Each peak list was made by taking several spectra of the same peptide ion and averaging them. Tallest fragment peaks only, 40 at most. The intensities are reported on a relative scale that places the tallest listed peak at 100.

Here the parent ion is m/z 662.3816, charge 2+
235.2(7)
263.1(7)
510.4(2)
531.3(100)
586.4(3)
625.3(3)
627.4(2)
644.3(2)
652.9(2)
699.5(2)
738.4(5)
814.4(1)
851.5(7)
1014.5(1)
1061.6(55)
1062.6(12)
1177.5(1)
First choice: YVPILIDSLYK
Estimated confidence: very strong
Competing matches: nothing close
Chemical formula: C65H102N12O17
Explained intensity: 97%
Bond coverage: 7 of 10
Species: Schizosaccharomyces pombe
Order not fixed by the main ion series: Y1-V2, P3-I4, S8-L9
Marked peaks:
y9++	531.3
y9	1061.6
y9 iso1	1062.6
y7	851.5
a2	235.2
b2	263.1
y6	738.4
y5	625.3
b5	586.4
b6	699.5
y4	510.4
b9	1014.5
b7	814.4
b10	1177.5

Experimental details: The sample comes from Schizosaccharomyces pombe. The experiment used CID for fragmentation. Fragment masses are of low resolution, good to about 0.5 m/z.